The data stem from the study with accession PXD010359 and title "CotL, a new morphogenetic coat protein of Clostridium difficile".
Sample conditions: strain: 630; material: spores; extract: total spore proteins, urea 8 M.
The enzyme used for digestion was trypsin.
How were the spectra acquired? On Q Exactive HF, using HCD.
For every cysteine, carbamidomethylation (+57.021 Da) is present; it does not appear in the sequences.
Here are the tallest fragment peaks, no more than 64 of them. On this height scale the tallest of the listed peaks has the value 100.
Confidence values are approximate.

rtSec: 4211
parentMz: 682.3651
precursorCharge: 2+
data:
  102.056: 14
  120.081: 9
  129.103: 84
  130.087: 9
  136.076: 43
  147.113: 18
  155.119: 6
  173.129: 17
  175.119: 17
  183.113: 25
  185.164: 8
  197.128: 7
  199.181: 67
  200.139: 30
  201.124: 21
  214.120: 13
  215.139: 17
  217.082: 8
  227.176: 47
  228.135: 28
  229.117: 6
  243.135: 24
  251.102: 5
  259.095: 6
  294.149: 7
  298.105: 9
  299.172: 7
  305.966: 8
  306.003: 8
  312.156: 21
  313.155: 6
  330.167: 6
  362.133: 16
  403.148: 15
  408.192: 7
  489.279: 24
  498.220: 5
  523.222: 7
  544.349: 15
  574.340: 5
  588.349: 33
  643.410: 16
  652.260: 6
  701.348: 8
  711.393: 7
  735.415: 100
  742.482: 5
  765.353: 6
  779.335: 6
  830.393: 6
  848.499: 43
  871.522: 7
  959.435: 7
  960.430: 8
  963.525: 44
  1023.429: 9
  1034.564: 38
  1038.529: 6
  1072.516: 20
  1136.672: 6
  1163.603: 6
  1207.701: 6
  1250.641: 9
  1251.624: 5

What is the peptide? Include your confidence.
#1 LSEADIFVTNVR (prob. 0.99)

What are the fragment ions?
102.056 -> immonium E | 120.081 -> immonium F | 173.129 -> a2 | 175.119 -> y1 | 183.113 -> b2-H2O | 201.124 -> b2 | 312.156 -> b3-H2O | 330.167 -> b3 | 403.148 -> internal-SEAD | 489.279 -> y4 | 498.220 -> b5-H2O | 588.349 -> y5 | 735.415 -> y6 | 848.499 -> y7 | 963.525 -> y8 | 1034.564 -> y9 | 1163.603 -> y10 | 1250.641 -> y11

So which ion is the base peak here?
m/z 735.415 is y6: the last 6 residues (FVTNVR), charge 1+.